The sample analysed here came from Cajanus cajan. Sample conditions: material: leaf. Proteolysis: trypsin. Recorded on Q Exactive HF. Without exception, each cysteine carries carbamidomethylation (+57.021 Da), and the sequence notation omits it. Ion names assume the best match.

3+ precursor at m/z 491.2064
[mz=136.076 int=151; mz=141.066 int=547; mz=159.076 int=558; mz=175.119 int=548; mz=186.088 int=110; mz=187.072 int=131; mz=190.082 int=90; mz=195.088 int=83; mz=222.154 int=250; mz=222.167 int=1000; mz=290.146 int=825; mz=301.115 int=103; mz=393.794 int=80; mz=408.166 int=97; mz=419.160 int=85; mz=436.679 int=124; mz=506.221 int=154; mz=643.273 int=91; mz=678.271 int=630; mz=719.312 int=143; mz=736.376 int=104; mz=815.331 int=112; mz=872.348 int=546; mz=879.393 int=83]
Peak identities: 159.076 (a2) | 175.119 (y1) | 186.088 (internal GQ) | 187.072 (b2) | 195.088 (internal GH) | 290.146 (y2) | 301.115 (internal DGQ) | 408.166 (y7(2+)) | 436.679 (y8(2+)) | 506.221 (y4) | 643.273 (y12(2+)) | 678.271 (y6) | 815.331 (y7) | 872.348 (y8)
Shortlist: {"GEDGQLGHGDTDDR": "99%"}
Elemental formula: C56H86N20O27; Backbone bonds with an ion: 7 of 13; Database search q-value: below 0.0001; Neutral mass: 1470.597 Da